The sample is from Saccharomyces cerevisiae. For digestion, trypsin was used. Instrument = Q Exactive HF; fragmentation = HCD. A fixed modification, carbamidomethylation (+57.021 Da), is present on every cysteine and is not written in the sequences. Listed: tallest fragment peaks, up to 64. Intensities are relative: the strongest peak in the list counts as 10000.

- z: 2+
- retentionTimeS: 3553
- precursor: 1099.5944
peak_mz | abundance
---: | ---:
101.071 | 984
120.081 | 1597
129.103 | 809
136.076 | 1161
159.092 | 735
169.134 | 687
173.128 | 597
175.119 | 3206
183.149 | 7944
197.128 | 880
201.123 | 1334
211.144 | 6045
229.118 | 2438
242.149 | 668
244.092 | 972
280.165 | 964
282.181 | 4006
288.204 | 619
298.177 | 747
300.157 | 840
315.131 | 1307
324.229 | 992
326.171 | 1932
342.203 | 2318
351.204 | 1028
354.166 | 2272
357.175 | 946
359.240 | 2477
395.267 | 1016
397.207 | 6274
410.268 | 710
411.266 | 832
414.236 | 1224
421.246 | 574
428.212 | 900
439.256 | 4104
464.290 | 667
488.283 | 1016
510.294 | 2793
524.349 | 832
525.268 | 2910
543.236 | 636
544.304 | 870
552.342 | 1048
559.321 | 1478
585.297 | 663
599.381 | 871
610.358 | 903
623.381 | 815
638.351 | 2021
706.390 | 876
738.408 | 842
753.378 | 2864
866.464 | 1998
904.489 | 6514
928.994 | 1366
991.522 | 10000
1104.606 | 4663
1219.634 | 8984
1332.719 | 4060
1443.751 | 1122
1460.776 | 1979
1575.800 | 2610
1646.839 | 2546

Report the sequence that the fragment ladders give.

The neutral mass of the precursor (m/z 1099.5944, 2+) is 2197.174 Da.

The y ladder begins at 19.018 (water plus a proton) and is read from the C-terminus:
y1 175.119: +156.101 = R
y2 288.204: +113.085 = L/I
y3 359.240: +71.036 = A
y4 488.283: +129.043 = E
y5 559.321: +71.038 = A
y6 706.390: +147.069 = F
y8 904.489: +198.099 = a gap consistent with P + T
y9 991.522: +87.033 = S
y10 1104.606: +113.084 = L/I
y11 1219.634: +115.028 = D
y12 1332.719: +113.085 = L/I
y13 1460.776: +128.057 = Q
y14 1575.800: +115.024 = D
y15 1646.839: +71.039 = A
Remainder from the last y ion to MH+: 551.34 = a gap (residues unknown)

The b ladder begins at 1.007 (a proton) and is read from the N-terminus:
b2 229.118: +228.111 = a gap consistent with D + L/I, or E + V, or M + P
b3 342.203: +113.085 = L/I
b4 439.256: +97.053 = P
b5 552.342: +113.086 = L/I
b6 623.381: +71.039 = A
b7 738.408: +115.027 = D
b8 866.464: +128.056 = Q

Sequence with mass gaps: [228.111 Da]LPLADQLDLS[198.099 Da]FAEALR. Mass does not tell L from I, so L stands for either.

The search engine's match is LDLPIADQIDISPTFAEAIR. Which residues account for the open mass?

Gap 228.111 -> LD (228.111)
Gap 198.099 -> PT (198.100)
Total: 2197.163 Da calculated, 2197.174 Da from the precursor.

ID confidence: highly likely
Identified fragments:
ion	m/z
immonium Q	101.07
immonium F	120.08
y1	175.12
internal-LP-CO	183.15
a2	201.12
internal-LP	211.14
b2	229.12
internal-QI	242.15
internal-DQ	244.09
internal-ISP-H2O	280.17
internal-PIA	282.18
y2	288.20
internal-ISP	298.18
internal-IAD	300.16
internal-ADQ	315.13
internal-LPI	324.23
internal-DLP	326.17
b3	342.20
internal-DQI	357.18
y3	359.24
internal-LPIA	395.27
internal-PIAD	397.21
b4-H2O	421.25
internal-IADQ	428.21
b4	439.26
y4	488.28
a5	524.35
internal-PIADQ	525.27
b5	552.34
y5	559.32
b6	623.38
internal-PIADQI	638.35
y6	706.39
b7	738.41
b8	866.46
y8	904.49
y17++	928.99
y9	991.52
y10	1104.61
y11	1219.63
y12	1332.72
y13-NH3	1443.75
y13	1460.78
y14	1575.80
y15	1646.84